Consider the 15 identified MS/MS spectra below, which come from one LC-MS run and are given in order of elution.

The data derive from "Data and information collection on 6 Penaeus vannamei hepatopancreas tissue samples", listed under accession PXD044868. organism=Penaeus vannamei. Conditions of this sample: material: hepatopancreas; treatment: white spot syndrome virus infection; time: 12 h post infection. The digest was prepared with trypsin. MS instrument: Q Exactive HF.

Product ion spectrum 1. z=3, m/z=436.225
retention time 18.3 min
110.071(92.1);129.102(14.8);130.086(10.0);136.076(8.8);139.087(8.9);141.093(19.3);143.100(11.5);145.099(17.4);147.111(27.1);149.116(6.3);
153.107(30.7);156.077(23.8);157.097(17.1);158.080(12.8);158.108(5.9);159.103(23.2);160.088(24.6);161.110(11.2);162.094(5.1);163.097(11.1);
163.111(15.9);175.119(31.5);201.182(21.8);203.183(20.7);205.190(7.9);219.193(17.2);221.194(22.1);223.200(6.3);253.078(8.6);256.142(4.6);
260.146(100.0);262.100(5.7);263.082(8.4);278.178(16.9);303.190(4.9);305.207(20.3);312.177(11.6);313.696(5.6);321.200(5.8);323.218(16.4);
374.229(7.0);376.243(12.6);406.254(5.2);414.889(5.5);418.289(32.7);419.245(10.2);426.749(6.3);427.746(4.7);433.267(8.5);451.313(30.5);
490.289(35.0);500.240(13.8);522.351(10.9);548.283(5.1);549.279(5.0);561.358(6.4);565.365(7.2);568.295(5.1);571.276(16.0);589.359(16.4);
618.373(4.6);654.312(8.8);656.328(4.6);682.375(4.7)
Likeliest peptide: [iTRAQ8plex]-AGGVM[Oxidation]AGMHR - 0.99
Explained peaks:
m/z 110.071: imm. H
m/z 490.289: b3
m/z 175.119: y1
m/z 589.359: b4
m/z 571.276: y5
m/z 500.240: y4
m/z 376.243: b1
m/z 312.177: y2
m/z 654.312: y6-CH4SO
m/z 433.267: b2
m/z 414.889: precursor-CH4SO^3

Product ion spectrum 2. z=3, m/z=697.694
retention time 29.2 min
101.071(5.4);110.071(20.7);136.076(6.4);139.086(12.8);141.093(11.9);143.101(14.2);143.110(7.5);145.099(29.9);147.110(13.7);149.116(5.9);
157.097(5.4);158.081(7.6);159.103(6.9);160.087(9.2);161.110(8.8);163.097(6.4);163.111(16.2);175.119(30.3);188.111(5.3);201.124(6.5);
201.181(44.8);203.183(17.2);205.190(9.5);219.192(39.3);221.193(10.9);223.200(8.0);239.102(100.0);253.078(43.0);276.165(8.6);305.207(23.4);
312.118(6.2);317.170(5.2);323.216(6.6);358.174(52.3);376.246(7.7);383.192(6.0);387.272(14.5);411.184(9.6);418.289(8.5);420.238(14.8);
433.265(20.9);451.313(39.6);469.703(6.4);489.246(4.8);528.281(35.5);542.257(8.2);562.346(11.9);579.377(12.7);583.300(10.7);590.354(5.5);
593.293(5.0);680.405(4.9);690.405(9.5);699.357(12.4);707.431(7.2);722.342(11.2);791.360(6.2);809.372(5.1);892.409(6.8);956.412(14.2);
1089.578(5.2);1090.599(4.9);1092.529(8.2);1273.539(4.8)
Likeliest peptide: [iTRAQ8plex]-QC[Carbamidomethyl]ESM[Oxidation]ISDLQQK[iTRAQ8plex] - 0.99
Explained peaks:
m/z 451.313: y1
m/z 433.265: b1
m/z 956.412: b5
m/z 579.377: y2
m/z 562.346: y2-NH3
m/z 722.342: b3
m/z 690.405: y3-NH3
m/z 1092.529: b7-CH4SO
m/z 707.431: y3
m/z 892.409: b5-CH4SO
m/z 791.360: b4-H2O
m/z 101.071: imm. Q
m/z 809.372: b4
m/z 593.293: b2

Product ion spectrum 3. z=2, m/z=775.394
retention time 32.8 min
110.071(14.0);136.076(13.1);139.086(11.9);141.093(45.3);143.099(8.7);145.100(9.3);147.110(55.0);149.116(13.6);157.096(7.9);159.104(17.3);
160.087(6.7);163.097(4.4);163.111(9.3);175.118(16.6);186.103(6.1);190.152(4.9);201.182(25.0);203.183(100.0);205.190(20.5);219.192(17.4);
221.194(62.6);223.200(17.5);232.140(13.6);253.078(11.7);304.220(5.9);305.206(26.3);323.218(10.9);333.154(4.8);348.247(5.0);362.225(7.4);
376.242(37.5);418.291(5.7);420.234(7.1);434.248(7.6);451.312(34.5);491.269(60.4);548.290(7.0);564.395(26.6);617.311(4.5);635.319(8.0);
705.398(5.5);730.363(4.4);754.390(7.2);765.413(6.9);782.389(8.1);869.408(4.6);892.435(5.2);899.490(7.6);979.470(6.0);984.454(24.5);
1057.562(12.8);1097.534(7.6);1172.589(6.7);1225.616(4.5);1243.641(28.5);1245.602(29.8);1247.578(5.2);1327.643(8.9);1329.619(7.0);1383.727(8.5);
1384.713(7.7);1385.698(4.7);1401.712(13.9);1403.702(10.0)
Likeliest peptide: [iTRAQ8plex]-GC[Carbamidomethyl]EGALSPLEGR - 0.90
Explained peaks:
m/z 175.118: y1
m/z 232.140: y2
m/z 899.490: y9
m/z 979.470: b7
m/z 892.435: b6

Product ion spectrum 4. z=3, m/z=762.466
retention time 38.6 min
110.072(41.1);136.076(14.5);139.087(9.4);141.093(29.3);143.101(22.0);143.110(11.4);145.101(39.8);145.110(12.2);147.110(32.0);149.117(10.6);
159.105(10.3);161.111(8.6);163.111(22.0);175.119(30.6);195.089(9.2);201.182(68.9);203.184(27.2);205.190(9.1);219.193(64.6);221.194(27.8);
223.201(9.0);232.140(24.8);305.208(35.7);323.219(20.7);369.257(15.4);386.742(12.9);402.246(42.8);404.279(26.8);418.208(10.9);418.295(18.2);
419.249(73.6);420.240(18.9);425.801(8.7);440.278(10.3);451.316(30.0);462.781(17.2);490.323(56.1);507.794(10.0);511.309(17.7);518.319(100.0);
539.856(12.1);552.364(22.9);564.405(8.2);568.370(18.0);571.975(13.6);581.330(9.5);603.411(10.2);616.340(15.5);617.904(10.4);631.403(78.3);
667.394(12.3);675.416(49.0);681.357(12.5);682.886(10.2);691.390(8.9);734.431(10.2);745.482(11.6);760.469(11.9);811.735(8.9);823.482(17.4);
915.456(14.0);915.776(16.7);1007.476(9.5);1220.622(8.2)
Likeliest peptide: [iTRAQ8plex]-K[iTRAQ8plex]LEVGVDIGVDTK[iTRAQ8plex] - 0.99
Explained peaks:
m/z 490.323: b3^2
m/z 675.416: b7^2
m/z 451.316: y1
m/z 552.364: y2
m/z 568.370: b5^2
m/z 823.482: y5
m/z 369.257: b1^2
m/z 667.394: y3
m/z 539.856: b4^2
m/z 760.469: b9^2
m/z 617.904: b6^2
m/z 425.801: b2^2

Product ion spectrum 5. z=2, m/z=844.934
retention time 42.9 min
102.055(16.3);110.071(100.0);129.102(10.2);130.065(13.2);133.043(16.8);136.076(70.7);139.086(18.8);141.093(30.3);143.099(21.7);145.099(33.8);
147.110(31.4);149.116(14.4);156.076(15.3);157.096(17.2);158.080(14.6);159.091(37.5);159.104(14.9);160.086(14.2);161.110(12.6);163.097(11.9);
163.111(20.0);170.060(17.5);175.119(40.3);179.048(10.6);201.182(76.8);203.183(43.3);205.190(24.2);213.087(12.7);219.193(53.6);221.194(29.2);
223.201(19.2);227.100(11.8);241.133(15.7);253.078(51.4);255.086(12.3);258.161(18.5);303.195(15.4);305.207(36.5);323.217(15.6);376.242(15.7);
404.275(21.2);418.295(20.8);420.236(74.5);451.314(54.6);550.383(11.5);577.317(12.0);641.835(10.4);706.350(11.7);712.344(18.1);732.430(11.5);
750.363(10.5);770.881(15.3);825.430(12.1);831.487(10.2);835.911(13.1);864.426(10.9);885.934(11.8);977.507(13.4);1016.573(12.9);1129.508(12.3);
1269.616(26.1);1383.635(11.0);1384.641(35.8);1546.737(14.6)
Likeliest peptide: [iTRAQ8plex]-DYELLQSEMTR - 0.90
Explained peaks:
m/z 420.236: b1
m/z 136.076: imm. Y
m/z 175.119: y1
m/z 1269.616: y10
m/z 712.344: b3
m/z 102.055: imm. E
m/z 977.507: y8
m/z 835.911: precursor-H2O^2
m/z 825.430: b4
m/z 864.426: y7

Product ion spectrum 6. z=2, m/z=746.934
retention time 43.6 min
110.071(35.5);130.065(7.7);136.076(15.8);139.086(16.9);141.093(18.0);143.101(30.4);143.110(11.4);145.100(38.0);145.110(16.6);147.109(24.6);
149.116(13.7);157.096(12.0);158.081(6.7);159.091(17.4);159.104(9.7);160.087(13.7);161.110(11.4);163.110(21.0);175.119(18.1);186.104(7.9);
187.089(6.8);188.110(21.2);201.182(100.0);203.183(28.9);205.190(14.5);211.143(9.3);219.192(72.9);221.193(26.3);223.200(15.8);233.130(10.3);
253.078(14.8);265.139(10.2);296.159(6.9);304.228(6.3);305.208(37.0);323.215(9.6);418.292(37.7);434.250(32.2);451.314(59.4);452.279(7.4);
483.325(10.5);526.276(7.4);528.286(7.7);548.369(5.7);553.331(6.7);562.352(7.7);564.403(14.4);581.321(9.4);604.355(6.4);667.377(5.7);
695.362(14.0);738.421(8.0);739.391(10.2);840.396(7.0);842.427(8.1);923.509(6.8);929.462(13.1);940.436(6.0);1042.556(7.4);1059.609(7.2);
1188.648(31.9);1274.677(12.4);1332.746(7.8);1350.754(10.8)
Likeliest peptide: [iTRAQ8plex]-FTNFDLK[iTRAQ8plex] - 0.90
Explained peaks:
m/z 451.314: y1
m/z 564.403: y2
m/z 929.462: b5
m/z 738.421: precursor-NH3^2
m/z 452.279: b1
m/z 1042.556: b6
m/z 923.509: y5-NH3
m/z 553.331: b2
m/z 667.377: b3

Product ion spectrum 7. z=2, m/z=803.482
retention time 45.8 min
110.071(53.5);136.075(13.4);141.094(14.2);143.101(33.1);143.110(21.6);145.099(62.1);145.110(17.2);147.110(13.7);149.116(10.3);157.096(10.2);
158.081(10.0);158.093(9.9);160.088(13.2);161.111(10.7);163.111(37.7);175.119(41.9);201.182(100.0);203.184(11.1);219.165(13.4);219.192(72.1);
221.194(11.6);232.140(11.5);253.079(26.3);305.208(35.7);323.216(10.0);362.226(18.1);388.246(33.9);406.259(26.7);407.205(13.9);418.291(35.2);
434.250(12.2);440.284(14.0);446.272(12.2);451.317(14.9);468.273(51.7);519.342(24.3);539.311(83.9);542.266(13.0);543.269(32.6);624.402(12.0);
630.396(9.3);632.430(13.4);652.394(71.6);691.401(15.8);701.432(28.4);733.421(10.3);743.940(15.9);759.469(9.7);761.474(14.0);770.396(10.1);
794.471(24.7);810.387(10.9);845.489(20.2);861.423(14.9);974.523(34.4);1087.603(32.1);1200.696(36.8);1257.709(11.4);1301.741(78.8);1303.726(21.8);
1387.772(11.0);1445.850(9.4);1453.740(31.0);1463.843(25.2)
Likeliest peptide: [iTRAQ8plex]-TLLENTAITIGR - 0.99
Explained peaks:
m/z 175.119: y1
m/z 1200.696: y11
m/z 974.523: y9
m/z 1087.603: y10
m/z 406.259: b1
m/z 794.471: precursor-H2O^2
m/z 519.342: b2
m/z 845.489: y8
m/z 761.474: b4
m/z 632.430: b3
m/z 446.272: y4
m/z 232.140: y2
m/z 158.093: y1-NH3
m/z 630.396: y6

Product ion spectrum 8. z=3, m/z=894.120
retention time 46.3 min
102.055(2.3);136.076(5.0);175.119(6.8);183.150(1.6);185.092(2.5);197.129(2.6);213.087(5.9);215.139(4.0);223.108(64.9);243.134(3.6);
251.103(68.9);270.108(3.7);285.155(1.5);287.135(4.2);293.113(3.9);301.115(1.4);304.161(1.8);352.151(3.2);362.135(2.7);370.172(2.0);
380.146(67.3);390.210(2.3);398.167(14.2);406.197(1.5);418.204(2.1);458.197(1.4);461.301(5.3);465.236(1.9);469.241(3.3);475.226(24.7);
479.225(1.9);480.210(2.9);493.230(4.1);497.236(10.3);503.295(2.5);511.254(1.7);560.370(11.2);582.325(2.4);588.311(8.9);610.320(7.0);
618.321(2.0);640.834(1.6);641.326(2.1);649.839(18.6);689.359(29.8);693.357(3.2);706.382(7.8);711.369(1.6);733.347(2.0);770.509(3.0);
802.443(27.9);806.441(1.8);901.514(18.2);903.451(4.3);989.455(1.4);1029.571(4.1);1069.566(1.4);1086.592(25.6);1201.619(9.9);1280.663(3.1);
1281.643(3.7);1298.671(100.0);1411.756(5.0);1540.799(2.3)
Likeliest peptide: [iTRAQ8plex]-GVVPLMGSEGESTTQGLDDLSQR - 0.90
Explained peaks:
m/z 560.370: b3
m/z 175.119: y1
m/z 461.301: b2
m/z 903.451: y8
m/z 770.509: b5
m/z 503.295: y4
m/z 390.210: y3
m/z 102.055: imm. E
m/z 733.347: y6
m/z 618.321: y5

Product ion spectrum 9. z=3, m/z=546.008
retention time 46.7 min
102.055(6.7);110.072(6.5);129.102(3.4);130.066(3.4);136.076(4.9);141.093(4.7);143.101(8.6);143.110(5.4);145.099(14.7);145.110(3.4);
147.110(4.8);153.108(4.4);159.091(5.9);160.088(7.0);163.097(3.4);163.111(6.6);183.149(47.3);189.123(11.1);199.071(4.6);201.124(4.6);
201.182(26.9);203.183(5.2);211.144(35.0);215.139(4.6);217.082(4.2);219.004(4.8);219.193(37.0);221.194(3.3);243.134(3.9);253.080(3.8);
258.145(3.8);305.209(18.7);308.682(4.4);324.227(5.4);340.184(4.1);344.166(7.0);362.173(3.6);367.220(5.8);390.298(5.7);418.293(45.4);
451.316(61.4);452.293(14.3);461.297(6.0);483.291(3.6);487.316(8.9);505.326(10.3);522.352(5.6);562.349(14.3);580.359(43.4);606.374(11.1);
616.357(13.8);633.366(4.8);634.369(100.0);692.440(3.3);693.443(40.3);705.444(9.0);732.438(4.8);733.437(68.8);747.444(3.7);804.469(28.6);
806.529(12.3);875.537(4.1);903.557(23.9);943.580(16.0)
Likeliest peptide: [iTRAQ8plex]-ISEVPLLEK[iTRAQ8plex] - 0.99
Explained peaks:
m/z 634.369: b3
m/z 733.437: b4
m/z 451.316: y1
m/z 183.149: int. PL-CO
m/z 418.293: b1
m/z 580.359: y2
m/z 693.443: y3
m/z 211.144: int. PL
m/z 305.209: intact tag
m/z 943.580: b6
m/z 452.293: y5^2
m/z 562.349: y2-H2O
m/z 616.357: b3-H2O
m/z 806.529: y4
m/z 606.374: a3
m/z 505.326: b2
m/z 705.444: a4
m/z 487.316: b2-H2O
m/z 102.055: imm. E
m/z 390.298: a1
m/z 324.227: int. PLL
m/z 215.139: int. LE-CO
m/z 199.071: int. SE-H2O
m/z 217.082: int. SE
m/z 243.134: int. LE

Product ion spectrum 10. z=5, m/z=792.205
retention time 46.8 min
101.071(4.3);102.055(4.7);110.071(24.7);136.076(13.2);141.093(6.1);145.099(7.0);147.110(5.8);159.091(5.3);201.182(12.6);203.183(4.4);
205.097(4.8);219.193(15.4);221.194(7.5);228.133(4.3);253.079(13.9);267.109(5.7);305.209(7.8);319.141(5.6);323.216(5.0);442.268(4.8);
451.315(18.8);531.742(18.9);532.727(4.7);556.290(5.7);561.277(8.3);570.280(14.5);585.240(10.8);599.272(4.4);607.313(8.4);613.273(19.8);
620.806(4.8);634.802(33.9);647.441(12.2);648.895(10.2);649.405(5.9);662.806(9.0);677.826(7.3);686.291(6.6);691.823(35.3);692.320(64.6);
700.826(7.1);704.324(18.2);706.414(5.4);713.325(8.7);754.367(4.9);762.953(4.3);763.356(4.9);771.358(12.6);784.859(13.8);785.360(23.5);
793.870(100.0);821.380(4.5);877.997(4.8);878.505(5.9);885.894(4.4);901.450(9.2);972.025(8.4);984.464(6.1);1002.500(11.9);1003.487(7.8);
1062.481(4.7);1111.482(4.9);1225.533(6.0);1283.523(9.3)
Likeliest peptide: [iTRAQ8plex]-HGFEDGDYVTFSEVQGMTELNGC[Carbamidomethyl]K[iTRAQ8plex]PVK[iTRAQ8plex] - 0.90
Explained peaks:
m/z 110.071: imm. H
m/z 613.273: b8^2
m/z 531.742: b7^2
m/z 451.315: y1
m/z 704.324: b10-H2O^2
m/z 136.076: imm. Y
m/z 647.441: y3
m/z 648.895: y6^2
m/z 662.806: b9^2
m/z 713.325: b10^2
m/z 305.209: intact tag
m/z 1225.533: b8
m/z 442.268: b1
m/z 1062.481: b7
m/z 102.055: imm. E
m/z 821.380: b12-H2O^2
m/z 885.894: b13-H2O^2
m/z 101.071: imm. Q

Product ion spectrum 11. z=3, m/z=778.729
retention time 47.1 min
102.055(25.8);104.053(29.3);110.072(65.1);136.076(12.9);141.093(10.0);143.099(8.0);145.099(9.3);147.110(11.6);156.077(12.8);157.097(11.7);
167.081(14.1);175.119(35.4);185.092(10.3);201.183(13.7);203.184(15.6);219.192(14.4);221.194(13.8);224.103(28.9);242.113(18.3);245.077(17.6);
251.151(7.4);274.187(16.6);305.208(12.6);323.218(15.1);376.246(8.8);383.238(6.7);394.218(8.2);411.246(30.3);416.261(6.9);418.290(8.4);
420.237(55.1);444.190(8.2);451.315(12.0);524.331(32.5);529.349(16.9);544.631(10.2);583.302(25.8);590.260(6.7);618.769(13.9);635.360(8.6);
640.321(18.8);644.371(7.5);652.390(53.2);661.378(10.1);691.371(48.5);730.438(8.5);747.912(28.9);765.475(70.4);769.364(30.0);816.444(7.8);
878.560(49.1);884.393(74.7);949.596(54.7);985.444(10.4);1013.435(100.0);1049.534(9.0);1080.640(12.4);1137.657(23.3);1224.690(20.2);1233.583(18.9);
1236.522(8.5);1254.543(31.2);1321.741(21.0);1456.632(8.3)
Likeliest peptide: [iTRAQ8plex]-DYGEDEPSGMALLQLHVR - 0.99
Explained peaks:
m/z 1013.435: b6
m/z 884.393: b5
m/z 765.475: y6
m/z 110.072: imm. H
m/z 420.237: b1
m/z 949.596: y8
m/z 652.390: y5
m/z 878.560: y7
m/z 175.119: y1
m/z 524.331: y4
m/z 1254.543: b9
m/z 411.246: y3
m/z 769.364: b4
m/z 104.053: imm. M
m/z 224.103: int. PSG-H2O
m/z 102.055: imm. E
m/z 583.302: b2
m/z 1137.657: y10
m/z 1321.741: y12
m/z 1224.690: y11
m/z 640.321: b3
m/z 242.113: int. PSG
m/z 245.077: int. ED
m/z 274.187: y2
m/z 167.081: int. PS-H2O
m/z 136.076: imm. Y
m/z 1080.640: y9
m/z 157.097: int. PS-CO
m/z 985.444: a6
m/z 185.092: int. PS
m/z 661.378: y12^2
m/z 635.360: y5-NH3
m/z 1236.522: b9-H2O
m/z 1456.632: b11
m/z 394.218: y3-NH3
m/z 444.190: int. PSGMA
m/z 251.151: int. LH
m/z 383.238: y6^2

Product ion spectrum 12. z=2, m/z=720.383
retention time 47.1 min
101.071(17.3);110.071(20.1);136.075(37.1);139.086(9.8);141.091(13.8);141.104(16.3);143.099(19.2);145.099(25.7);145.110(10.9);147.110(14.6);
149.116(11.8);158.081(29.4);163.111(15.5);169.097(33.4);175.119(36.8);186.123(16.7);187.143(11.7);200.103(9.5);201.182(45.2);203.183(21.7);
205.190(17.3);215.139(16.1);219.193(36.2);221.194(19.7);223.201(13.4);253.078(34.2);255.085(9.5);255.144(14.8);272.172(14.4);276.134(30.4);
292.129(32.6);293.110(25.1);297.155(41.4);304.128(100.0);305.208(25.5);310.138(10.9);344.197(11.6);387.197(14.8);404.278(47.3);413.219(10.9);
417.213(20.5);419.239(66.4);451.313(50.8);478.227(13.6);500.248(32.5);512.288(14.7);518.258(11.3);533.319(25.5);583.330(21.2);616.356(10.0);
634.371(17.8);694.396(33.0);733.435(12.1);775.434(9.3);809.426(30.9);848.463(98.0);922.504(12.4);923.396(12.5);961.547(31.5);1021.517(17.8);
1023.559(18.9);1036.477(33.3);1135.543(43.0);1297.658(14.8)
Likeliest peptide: [iTRAQ8plex]-VIEEMDFPR - 0.98
Explained peaks:
m/z 419.239: y3
m/z 404.278: b1
m/z 175.119: y1
m/z 1036.477: y8
m/z 1021.517: b6
m/z 255.144: y2-NH3
m/z 272.172: y2
m/z 923.396: y7

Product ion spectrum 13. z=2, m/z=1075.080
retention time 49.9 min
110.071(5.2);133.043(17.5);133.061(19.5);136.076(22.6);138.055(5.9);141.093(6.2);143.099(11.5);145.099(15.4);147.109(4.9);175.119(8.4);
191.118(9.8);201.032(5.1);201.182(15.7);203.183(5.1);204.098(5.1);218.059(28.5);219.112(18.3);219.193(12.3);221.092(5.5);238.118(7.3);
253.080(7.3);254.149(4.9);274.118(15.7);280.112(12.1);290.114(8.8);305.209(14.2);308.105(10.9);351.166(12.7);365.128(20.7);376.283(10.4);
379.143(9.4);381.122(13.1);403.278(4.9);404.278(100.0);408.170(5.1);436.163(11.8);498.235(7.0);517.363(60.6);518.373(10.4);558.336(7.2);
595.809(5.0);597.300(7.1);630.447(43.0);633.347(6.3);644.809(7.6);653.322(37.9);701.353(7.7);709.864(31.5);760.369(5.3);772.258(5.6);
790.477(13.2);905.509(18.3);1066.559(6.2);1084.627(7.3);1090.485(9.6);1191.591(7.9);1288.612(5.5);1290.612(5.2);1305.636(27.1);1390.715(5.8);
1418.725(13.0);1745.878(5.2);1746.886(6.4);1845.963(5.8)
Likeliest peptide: [iTRAQ8plex]-VNDEFGVGVQIEGNVLR - 0.90
Explained peaks:
m/z 404.278: b1
m/z 376.283: a1
m/z 175.119: y1
m/z 1084.627: y10
m/z 558.336: y5
m/z 1746.886: y16 isotope
m/z 633.347: b3
m/z 1066.559: precursor-NH3^2
m/z 1745.878: y16

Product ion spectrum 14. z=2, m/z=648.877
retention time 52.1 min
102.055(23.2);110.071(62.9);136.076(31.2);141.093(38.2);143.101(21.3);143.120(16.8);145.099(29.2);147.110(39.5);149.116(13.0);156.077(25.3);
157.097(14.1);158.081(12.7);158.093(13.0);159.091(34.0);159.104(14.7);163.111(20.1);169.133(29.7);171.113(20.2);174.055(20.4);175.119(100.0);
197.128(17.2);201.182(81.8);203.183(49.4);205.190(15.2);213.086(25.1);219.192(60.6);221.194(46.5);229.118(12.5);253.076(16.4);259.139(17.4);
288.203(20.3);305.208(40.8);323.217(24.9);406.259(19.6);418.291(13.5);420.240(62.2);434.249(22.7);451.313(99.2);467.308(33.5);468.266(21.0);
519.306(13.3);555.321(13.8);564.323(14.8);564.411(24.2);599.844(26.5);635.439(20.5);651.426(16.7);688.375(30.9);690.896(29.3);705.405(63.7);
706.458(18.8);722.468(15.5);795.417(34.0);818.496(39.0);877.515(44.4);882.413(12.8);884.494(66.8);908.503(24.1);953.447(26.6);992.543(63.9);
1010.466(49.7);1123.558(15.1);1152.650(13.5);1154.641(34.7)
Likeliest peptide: [iTRAQ8plex]-DLDFLLTR - 0.90
Explained peaks:
m/z 175.119: y1
m/z 420.240: b1
m/z 877.515: y7
m/z 795.417: b4
m/z 908.503: b5
m/z 259.139: y2-NH3
m/z 158.093: y1-NH3
Likely also present: [iTRAQ8plex]-TIEGILEPVAQQVSR (3+), giving y6 688.375, b4 705.405, b5 818.496, y8 884.494

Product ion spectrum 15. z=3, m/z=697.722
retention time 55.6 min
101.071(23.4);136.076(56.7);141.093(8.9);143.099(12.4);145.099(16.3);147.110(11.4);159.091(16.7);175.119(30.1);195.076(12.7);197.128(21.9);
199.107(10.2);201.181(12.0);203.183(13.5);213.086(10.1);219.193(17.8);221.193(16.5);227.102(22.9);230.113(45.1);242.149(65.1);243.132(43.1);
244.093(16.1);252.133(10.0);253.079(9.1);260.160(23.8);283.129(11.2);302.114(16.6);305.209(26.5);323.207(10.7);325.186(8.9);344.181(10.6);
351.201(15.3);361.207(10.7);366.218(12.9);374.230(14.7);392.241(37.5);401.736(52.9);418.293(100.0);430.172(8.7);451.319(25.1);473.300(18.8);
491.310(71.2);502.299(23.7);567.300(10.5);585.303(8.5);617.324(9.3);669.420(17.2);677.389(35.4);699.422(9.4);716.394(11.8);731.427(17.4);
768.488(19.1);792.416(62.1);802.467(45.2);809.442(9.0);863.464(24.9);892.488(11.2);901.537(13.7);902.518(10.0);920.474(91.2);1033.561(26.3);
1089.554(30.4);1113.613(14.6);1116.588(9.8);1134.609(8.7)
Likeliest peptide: [iTRAQ8plex]-LPPGVFSPEFVDLVDR - 0.99
Explained peaks:
m/z 418.293: b1
m/z 1089.554: y9
m/z 175.119: y1
m/z 305.209: intact tag
m/z 863.464: y7
m/z 502.299: y4
m/z 768.488: b5
m/z 669.420: b4
m/z 716.394: y6
m/z 617.324: y5